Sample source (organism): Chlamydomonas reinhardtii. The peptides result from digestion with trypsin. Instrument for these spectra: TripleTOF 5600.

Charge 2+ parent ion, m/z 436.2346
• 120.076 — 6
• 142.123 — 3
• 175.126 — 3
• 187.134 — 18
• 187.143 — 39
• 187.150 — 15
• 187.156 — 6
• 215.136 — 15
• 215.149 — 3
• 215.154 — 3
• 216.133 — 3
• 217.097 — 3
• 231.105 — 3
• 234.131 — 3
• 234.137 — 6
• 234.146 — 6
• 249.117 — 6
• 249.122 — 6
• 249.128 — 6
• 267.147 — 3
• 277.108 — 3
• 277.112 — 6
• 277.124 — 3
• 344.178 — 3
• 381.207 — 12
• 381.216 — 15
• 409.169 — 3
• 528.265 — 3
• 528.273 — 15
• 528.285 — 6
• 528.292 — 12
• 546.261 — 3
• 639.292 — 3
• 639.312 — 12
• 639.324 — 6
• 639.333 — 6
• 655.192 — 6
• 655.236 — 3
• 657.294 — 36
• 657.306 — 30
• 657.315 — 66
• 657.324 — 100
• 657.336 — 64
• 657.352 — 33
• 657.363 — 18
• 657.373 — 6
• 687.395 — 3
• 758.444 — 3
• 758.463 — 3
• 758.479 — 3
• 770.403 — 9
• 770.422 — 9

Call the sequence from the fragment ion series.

With m/z 436.2346 and charge 2+, the precursor has a neutral mass of 870.455 Da.

The y ladder begins at 19.018 (water plus a proton) and is read from the C-terminus:
y2 234.146: +215.128 = a gap that fits K + S (order open)
y3 381.216: +147.070 = F
y4 528.285: +147.069 = F
y5 657.324: +129.039 = E
y6 770.403: +113.079 = L/I
Intact peptide (MH+) less the final y ion: 101.06 = T

b ions: N-terminus first, starting mass one proton (1.007):
b2 215.136: +214.129 = a gap that fits L/I + T (order open)
b3 344.178: +129.042 = E

What the steps support is TLEFF(215.128 Da); they leave the rest open. Each L may be isoleucine.

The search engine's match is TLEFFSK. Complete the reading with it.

215.128 Da is SK, whose residues add up to 215.127.
Whole peptide: calculated 870.449 Da, measured 870.455.

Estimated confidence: very strong, 99%
Peaks accounted for:
234.146 → y2
381.216 → y3
528.285 → y4
657.324 → y5
770.403 → y6
215.136 → b2
344.178 → b3
216.133 → y2-18
639.312 → y5-18
187.143 → a2